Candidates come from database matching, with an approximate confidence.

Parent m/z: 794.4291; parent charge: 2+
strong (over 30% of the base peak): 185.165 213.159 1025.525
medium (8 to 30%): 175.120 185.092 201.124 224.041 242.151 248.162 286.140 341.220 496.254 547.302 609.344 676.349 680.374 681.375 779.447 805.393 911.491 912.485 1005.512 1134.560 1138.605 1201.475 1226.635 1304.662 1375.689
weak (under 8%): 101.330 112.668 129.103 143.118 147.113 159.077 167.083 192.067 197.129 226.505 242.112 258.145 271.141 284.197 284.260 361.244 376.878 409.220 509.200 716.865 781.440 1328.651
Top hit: VIAGLESIEEGEITK
Assignment confidence: very strong, 99%
PTMs: none
Calculated mass: 1586.8403 Da
Explained intensity: 49%
Protein: Uncharacterized ABC transporter ATP-binding protein YfmR (yfmR, O06476)
Position in protein: 48-62
Protein's organism: Bacillus subtilis
Measured neutral mass: 1586.844 Da
Residues the ladder does not order: V1-I2, S7-I8, G11-E12
Fragment ions:
m/z 147.113: y_1+
m/z 248.162: y_2+
m/z 361.244: y_3+
m/z 547.302: y_5+
m/z 676.349: y_6+
m/z 805.393: y_7+
m/z 1005.512: y_9+
m/z 1134.560: y_10+
m/z 1304.662: y_12+
m/z 1375.689: y_13+
m/z 213.159: b_2+
m/z 284.197: b_3+
m/z 341.220: b_4+
m/z 129.103: y_1-H2O+
m/z 185.165: a_2+
m/z 201.124: int. SI
m/z 242.151: int. IAG

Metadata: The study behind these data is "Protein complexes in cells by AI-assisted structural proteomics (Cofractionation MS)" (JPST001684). The biological material was derived from Bacillus subtilis subsp. subtilis str. 168. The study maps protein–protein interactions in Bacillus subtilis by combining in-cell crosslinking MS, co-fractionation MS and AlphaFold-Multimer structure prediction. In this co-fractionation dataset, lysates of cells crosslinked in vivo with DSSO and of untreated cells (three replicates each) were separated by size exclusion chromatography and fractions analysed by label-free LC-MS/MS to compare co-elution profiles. The sample: strain: 168. The proteins underwent trypsin digestion. The mass spectrometer used for acquisition was Q Exactive.